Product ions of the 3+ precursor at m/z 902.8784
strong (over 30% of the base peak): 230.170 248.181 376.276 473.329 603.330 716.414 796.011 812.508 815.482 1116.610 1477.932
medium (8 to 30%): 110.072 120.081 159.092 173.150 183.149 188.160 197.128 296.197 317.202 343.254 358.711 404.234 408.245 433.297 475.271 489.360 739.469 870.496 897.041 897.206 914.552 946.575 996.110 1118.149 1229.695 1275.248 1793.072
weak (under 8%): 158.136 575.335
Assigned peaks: 197.128 [internal-PV], 230.170 [tag ion], 296.197 [internal-PVV], 317.202 [b1], 376.276 [y1], 404.234 [b2], 473.329 [y2], 475.271 [b3], 575.335 [a4], 603.330 [b4], 716.414 [b5], 739.469 [y11 2+], 796.011 [y12 2+], 812.508 [y5], 815.482 [b6], 897.041 [y14 2+], 897.206 [prec-NH3 3+], 914.552 [b7], 946.575 [y15 2+], 996.110 [y16 2+], 1116.610 [b9], 1229.695 [b10], 1477.932 [y11], 1793.072 [y14]
Likeliest peptide: [TMT6plex]-SSAQLVVSDIPVVLTRPLEPK[TMT6plex] [99%]
Mods: a TMT 6/10/11-plex tag on the N-terminus and a TMT 6/10/11-plex tag on K21; Theoretical neutral mass: 2705.6097 Da; Precursor error: +1.4 ppm; Intensity explained: 79%; Backbone bonds with an ion: 12 of 20; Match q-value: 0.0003; Order not fixed by the main ion series: S8-D9, P11-R16, P17-E19

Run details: Biological source: Mus musculus. The study examines how protein isoform usage in the mouse heart changes with age and with isoproterenol-induced pathological hypertrophy, compared with the fetal gene program. Adult and aged mice of both sexes received saline or isoproterenol by osmotic pump for 7 or 14 days. Left ventricle proteomes were multiplexed with TMT 10-plex. Experimental condition: strain: C57BL/6J; material: heart left ventricle. Proteolytic enzyme: trypsin. Mass spectrometer: Q Exactive. Fragmentation method: HCD.